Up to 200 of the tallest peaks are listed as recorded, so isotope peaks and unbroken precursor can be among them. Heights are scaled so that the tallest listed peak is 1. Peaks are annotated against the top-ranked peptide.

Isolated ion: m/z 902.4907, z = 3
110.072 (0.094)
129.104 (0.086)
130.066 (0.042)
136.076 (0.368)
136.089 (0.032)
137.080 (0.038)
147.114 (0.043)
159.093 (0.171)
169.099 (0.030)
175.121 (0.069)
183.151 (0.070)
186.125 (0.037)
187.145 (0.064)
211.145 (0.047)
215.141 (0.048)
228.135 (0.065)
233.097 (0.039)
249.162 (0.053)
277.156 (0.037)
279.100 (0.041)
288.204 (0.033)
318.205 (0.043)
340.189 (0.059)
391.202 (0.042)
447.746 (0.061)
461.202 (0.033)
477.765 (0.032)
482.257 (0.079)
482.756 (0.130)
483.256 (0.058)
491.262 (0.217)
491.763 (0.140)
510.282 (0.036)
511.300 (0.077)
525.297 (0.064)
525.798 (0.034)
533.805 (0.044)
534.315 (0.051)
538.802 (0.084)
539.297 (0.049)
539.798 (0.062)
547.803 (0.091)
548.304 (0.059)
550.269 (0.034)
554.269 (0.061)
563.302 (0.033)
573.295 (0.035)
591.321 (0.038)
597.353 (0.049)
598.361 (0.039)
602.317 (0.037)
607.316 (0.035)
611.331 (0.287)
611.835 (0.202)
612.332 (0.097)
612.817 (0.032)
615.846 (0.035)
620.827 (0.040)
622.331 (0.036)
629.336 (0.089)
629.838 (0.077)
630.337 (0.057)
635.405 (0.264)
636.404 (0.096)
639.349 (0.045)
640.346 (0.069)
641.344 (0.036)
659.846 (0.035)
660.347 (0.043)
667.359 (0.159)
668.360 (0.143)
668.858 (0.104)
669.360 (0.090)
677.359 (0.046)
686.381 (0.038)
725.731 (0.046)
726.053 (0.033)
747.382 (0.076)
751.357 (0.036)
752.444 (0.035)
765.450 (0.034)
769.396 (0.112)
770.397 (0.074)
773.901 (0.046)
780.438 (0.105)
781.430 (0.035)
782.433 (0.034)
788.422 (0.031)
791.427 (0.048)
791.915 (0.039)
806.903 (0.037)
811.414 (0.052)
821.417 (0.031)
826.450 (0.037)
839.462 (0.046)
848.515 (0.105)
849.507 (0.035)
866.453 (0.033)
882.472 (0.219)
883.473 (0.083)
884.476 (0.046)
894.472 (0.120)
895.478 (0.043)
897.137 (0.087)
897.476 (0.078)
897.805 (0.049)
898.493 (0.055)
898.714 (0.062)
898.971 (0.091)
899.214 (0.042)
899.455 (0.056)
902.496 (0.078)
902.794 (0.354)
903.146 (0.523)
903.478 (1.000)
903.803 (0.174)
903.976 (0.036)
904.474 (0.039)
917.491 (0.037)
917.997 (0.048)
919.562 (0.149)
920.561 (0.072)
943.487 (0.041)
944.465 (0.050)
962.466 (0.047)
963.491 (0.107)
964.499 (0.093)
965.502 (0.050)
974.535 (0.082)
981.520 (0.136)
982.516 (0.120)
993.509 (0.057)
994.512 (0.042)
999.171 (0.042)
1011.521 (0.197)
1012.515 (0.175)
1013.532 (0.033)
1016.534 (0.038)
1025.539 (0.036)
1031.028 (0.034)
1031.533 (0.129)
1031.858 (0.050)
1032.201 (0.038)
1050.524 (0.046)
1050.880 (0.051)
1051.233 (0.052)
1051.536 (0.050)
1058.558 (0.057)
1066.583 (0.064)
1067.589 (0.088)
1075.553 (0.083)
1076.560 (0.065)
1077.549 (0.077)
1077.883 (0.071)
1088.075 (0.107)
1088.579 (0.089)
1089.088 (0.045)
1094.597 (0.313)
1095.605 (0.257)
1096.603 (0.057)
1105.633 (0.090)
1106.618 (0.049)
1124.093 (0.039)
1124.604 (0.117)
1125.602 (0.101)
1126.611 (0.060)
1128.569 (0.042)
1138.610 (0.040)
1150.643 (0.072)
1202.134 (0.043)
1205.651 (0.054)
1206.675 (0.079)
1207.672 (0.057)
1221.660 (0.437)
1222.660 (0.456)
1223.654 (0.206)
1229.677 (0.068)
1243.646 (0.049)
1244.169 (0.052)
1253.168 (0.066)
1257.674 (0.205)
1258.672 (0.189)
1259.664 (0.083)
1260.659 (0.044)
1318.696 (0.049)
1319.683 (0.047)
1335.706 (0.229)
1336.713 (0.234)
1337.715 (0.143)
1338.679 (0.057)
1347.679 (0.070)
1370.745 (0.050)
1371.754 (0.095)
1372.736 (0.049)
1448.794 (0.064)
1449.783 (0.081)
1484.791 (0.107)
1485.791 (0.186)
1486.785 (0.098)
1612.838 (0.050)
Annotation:
110.072: imm(H)
129.104: y1-H2O
136.076: imm(Y)
137.080: imm(Y)+i
147.114: y1
183.151: internal PL-CO
211.145: internal PL
228.135: internal NI
249.162: internal LY-CO
277.156: internal LY
340.189: internal PLE
391.202: internal YLN
447.746: b8²⁺
482.257: b9-H2O²⁺
482.756: b9-NH3²⁺
483.256: b9-NH3²⁺+i
491.262: b9²⁺
491.763: b9²⁺+i
511.300: y4
538.802: b10-H2O²⁺
539.297: b10-NH3²⁺
539.798: b10-NH3²⁺+i
547.803: b10²⁺
548.304: b10²⁺+i
554.269: b5
602.317: y10-H2O²⁺
611.331: y10²⁺
611.835: y10²⁺+i
612.332: y10²⁺+2i
620.827: b11-NH3²⁺
622.331: y5-H2O
629.336: b11²⁺
629.838: b11²⁺+i
630.337: b11²⁺+2i
639.349: internal PNIINS
640.346: y5
641.344: y5+i
659.846: y11-NH3²⁺
660.347: y11-NH3²⁺+i
667.359: b6
677.359: b12-NH3²⁺
752.444: a7
769.396: y6
770.397: y6+i
780.438: b7
791.427: b14²⁺
839.462: b15-NH3²⁺
882.472: y7
883.473: y22³⁺
894.472: b8
895.478: b8+i
963.491: y16²⁺
981.520: b9
982.516: b9+i
993.509: y8-H2O
994.512: y8-H2O+i
1011.521: y8
1067.589: y18-H2O²⁺
1094.597: b10
1095.605: b10+i
1096.603: b10+2i
1124.604: y9
1125.602: y9+i
1126.611: y9+2i
1221.660: y10
1222.660: y10+i
1223.654: y10+2i
1229.677: a11
1257.674: b11
1258.672: b11+i
1318.696: y11-NH3
1335.706: y11
1336.713: y11+i
1337.715: y11+2i
1370.745: b12
1448.794: y12
1484.791: b13
1485.791: b13+i
1486.785: b13+2i
Assignment: GREPNIINSLYLNPLELEEHNLK
Reliability: 99%
Monoisotopic mass: 2704.4184 Da | Intensity explained: 50% | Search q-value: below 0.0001 | Protein's organism: Acididesulfobacillus acetoxydans | Stretches of unproven order: R2-N5, H20-L22
Apparently also in the isolation window: VRPPFPAQSGLWGKPTNINNVETWANVPHILR, 4+, precursor 902.99. Ions: y1 175.121, y2 288.204, b5 597.353, y5 635.405, b7 765.450, y7 848.515, y9 1105.633, b11 1150.643, y10 1206.675

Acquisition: Taxonomy: Acididesulfobacillus acetoxydans. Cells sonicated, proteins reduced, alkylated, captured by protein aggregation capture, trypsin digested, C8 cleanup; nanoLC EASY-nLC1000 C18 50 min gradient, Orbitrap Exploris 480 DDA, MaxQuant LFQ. Conditions of this sample: strain: DSM 29876; material: cells; medium: anoxic basal medium with glycerol and yeast extract; time: mid-exponential phase; treatment: nitrate as electron acceptor (20 mM nitrate). For digestion, trypsin was used. Mass spectrometer: Orbitrap Exploris 480. Fragmentation method: HCD.